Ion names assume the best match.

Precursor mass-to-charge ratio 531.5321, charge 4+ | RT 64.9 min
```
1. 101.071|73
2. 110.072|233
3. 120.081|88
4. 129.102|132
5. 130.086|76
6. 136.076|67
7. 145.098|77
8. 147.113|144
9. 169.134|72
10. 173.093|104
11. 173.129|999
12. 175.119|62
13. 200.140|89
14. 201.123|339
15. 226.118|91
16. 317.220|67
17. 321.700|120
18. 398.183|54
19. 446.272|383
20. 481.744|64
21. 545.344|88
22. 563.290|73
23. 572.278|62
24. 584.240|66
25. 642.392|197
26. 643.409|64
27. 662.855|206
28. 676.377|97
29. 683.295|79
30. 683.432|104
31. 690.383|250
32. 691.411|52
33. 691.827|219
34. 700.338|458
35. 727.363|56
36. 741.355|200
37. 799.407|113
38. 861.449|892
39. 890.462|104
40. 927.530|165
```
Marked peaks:
- y1, 175.119
- y4, 446.272
- y5, 545.344
- y6, 642.392
- y6(2+), 321.700
- y9, 927.530
- y12(2+), 662.855
- b6, 572.278
- b8, 700.338
- b9, 799.407
- b14(2+), 691.827
- b15(2+), 741.355
- internal PYH, 398.183
- immonium H, 110.072
- immonium Y, 136.076
Proposed peptides: {"DARAASAGVPYHGEVPVSLAR": "high, 90%"}
Mods: none; Elemental formula: C92H147N29O29; Precursor mass error: +3.5 ppm; Bond coverage: 9 of 20; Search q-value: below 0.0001; Protein match: Spectrin beta chain (Sptbn2, Q68FG2); Location: 2260-2280; Organism: Mus musculus; Neutral mass: 2122.099 Da; Stretches of unproven order: D1-S6, A7-G8, P10-H12, G13-E14, S18-A20

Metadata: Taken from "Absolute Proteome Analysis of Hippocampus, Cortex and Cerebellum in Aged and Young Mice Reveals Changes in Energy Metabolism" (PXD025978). The biological source of the sample is Mus musculus. The sample: strain: C57BL/10J; extract: SDS lysate, MED FASP LysC and trypsin digest. Enzyme: trypsin. Peptides were fragmented with HCD and the spectra were recorded on Q Exactive HF.